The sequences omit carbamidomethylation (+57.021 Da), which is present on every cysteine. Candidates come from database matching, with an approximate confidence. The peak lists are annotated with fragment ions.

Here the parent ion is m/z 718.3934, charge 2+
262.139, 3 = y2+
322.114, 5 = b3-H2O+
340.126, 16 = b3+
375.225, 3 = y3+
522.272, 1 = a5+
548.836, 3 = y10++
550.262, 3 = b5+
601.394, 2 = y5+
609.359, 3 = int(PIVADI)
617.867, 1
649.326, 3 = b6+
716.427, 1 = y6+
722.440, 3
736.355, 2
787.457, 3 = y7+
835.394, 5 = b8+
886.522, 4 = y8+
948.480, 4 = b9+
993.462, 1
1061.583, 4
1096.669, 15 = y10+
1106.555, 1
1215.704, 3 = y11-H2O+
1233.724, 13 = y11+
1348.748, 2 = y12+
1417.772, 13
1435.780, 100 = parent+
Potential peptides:
1. SDHPIVADIILDK, 0.99
Mods: none
Intensity explained: 89%
Backbone bonds with an ion: 10 of 12
Taxon: Flavobacterium johnsoniae
Order not fixed by the main ion series: P4-I5, D12-K13

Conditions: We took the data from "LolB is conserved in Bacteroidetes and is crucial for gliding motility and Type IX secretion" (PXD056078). The sample is from Flavobacterium johnsoniae. The peptides come from proteins digested with trypsin. Instrument: timsTOF Pro.